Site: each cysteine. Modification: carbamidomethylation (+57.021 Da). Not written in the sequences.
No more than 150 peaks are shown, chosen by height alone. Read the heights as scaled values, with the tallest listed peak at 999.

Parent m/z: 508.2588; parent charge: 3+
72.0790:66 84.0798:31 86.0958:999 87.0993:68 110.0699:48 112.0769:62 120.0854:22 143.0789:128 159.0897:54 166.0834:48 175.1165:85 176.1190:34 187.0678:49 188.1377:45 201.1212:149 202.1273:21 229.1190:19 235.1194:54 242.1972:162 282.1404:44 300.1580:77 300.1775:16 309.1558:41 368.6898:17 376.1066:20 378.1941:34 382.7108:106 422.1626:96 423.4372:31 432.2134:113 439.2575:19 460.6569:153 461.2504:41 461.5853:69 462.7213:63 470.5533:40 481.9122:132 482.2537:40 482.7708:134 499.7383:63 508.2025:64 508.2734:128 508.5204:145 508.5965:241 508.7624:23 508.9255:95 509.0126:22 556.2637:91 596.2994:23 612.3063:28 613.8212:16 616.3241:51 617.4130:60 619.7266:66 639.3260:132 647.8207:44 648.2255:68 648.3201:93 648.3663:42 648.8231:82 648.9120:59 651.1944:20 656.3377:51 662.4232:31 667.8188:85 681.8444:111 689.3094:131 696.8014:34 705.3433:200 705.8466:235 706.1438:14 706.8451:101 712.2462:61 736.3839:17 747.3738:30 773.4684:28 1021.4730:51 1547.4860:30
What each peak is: 86.0958: immonium L/I | 705.8466: y11 2+ M+1 | 705.3433: y11 2+ | 201.1212: a2 | 639.3260: y5-NH3 | 300.1580: b3 | 87.0993: immonium L/I M+1 | 462.7213: y7 2+ | 159.0897: immonium W | 656.3377: y5 | 110.0699: immonium H | 282.1404: b3-H2O | 647.8207: y10 2+ | 84.0798: immonium K-NH3 | 612.3063: y9 2+ | 229.1190: b2 | 736.3839: b6 | 368.6898: b6 2+
Ranked matches:
1. LDALWHMPHFQK 0.90
Mods: none; Formula: C72H103N19O16S; Monoisotopic mass: 1521.7551 Da; Error: -0.3 ppm; Intensity explained: 36%; Cleavages seen: 6 of 11; Protein match: Cilia and flagella associated protein 77 (CFAP77, A0A9L0SXG7); Organism: Equus caballus; Observed mass: 1521.755 Da; Residues whose order the peaks leave open: L4-W5, P8-K12

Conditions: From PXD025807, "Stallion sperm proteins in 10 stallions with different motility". The sample derives from Equus caballus. The sample: material: spermatozoa; method: reversed-phase UHPLC, positive ESI, Q-TOF, auto MS/MS, label-free. Enzyme: trypsin. The spectra were recorded with CID fragmentation.